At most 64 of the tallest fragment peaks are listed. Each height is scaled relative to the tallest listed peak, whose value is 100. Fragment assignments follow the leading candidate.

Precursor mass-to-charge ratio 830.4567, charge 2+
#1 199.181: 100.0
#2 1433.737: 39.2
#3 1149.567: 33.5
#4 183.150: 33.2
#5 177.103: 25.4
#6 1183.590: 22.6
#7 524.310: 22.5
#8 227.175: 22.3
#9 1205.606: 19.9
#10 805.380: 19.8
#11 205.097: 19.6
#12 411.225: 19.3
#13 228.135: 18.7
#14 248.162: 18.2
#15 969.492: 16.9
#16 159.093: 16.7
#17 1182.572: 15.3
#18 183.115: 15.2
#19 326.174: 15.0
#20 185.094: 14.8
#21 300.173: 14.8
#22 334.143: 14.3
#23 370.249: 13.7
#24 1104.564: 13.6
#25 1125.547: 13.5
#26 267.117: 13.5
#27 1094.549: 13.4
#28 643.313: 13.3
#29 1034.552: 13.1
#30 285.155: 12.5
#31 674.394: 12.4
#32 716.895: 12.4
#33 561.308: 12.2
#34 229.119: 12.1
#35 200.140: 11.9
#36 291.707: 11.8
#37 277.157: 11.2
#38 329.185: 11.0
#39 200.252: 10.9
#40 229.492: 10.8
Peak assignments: y2 +TK at 248.162, y3 +Y at 411.225, y4 +L at 524.310, y8 at 1034.552, y9 +D at 1149.567, y12 +GNI at 1433.737, b2 +LI at 227.175, a2 at 199.181, internal IGN at 285.155
Peptide candidates:
1. LIGNIDSYFLLYTK, probability 90%
PTMs: none | Calculated monoisotopic mass: 1658.8920 Da | Precursor error: +4.1 ppm | Explained intensity: 37% | Precursor neutral mass: 1658.899 Da | Order not shown by the fragments: G3-I5, S7-L10, T13-K14

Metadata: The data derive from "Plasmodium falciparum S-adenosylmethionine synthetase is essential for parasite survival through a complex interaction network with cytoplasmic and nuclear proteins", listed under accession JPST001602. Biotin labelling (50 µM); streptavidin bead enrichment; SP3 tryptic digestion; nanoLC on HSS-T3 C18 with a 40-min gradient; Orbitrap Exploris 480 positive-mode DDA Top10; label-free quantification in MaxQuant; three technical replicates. Sample conditions: organism: Plasmodium falciparum; strain: NF54; extract: streptavidin pull-down of biotinylated proteins; method: nanoLC-MS/MS Orbitrap Exploris 480 DDA positive mode. Protease for the digest: trypsin. Fragmented by HCD.